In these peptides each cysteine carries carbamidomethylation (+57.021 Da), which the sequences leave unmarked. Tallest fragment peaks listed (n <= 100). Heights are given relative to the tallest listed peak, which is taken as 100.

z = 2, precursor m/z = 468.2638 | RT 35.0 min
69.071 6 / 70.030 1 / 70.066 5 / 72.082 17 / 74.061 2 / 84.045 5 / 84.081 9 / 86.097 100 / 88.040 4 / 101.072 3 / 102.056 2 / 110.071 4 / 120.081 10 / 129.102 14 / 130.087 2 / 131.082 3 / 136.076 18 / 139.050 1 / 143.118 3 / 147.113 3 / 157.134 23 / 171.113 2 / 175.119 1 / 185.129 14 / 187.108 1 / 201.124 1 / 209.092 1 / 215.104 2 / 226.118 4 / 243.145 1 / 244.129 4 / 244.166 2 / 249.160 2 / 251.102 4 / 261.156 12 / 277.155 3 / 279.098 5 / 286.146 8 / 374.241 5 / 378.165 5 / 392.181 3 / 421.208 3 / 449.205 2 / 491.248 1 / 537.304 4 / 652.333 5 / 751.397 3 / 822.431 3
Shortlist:
  IAVDYLNK (confidence 0.99)
Monoisotopic mass: 934.5124 Da
Error: +0.7 ppm
Cleavages seen: 7 of 7
From protein: Alpha-2-HS-glycoprotein (Ahsg, P24090)
Measured neutral mass: 934.513 Da
Peptide ends: one end was not made by the enzyme
Residues the ladder does not order: none
Ion assignments:
| m/z | ion |
|---|---|
| 86.097 | imm(L/I) |
| 157.134 | a2 |
| 136.076 | imm(Y) |
| 72.082 | imm(V) |
| 185.129 | b2 |
| 129.102 | y1-H2O |
| 261.156 | y2 |
| 84.081 | imm(K-NH3) |
| 378.165 | internal VDY |
| 374.241 | y3 |
| 279.098 | internal DY |
| 652.333 | y5 |
| 251.102 | internal DY-CO |
| 244.129 | y2-NH3 |
| 537.304 | y4 |
| 88.040 | imm(D) |
| 147.113 | y1 |
| 822.431 | y7 |
| 751.397 | y6 |
| 143.118 | internal AV-CO |
| 392.181 | internal DYL |
| 277.155 | internal YL |
| 249.160 | internal YL-CO |
| 171.113 | internal AV |
| 449.205 | internal AVDY |
| 130.087 | y1-NH3 |
| 215.104 | internal VD |
| 243.145 | y2-H2O |
| 491.248 | internal VDYL |
| 187.108 | internal VD-CO |

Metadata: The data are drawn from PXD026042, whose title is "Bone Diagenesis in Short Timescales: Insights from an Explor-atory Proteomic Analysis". Biological source: Rattus rattus. Exploratory bottom-up proteomics of rat limb bones to see how post-mortem conditions affect bone protein decay over short forensic timescales. Whole carcasses and excised fleshed limbs were exposed on a plastic surface, and defleshed bones were buried in soil. Samples were retrieved at intervals over 28 weeks, with 0-week controls. Sample details: material: limb bone; extract: acid-insoluble guanidine hydrochloride extract. Proteins were digested with trypsin. Instrument used: Q Exactive HF.